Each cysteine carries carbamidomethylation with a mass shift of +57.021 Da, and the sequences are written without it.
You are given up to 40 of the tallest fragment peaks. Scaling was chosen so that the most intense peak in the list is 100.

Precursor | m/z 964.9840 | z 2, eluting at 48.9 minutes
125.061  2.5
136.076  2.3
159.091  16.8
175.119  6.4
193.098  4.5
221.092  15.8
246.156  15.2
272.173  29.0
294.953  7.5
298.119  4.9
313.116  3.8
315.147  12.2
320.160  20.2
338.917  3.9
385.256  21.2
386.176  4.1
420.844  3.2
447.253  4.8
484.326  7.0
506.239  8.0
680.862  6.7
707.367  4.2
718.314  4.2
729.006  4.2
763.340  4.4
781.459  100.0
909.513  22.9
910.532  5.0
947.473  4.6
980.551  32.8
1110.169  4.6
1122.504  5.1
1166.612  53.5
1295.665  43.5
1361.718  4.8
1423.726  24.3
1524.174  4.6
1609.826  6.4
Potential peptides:
- GYVWQEGEAQPAEVLPR	high, 99%
PTMs: none | Formula: C87H129N23O27 | Theoretical neutral mass: 1927.9428 Da | Error: +5.5 ppm | Share of listed intensity explained: 81% | Bonds covered: 12 of 16 | From protein: Indoleamine 2,3-dioxygenase 2 (IDO2, Q6ZQW0) | Protein's organism: Homo sapiens | Residues the ladder does not order: G1-Y2, G7-E8, P11-E13
Peak labels: imm. Y at 136.076, imm. W at 159.091, y1 at 175.119, a2 at 193.098, b2 at 221.092, y2 at 272.173, int. WQ at 315.147, b3 at 320.160, y3 at 385.256, y4 at 484.326, b4 at 506.239, b6 at 763.340, y7 at 781.459, y8 at 909.513, y9 at 980.551, y11 at 1166.612, y12 at 1295.665, y13 at 1423.726, y14 at 1609.826

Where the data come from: The specimen is from Homo sapiens. The fragmentation method was HCD.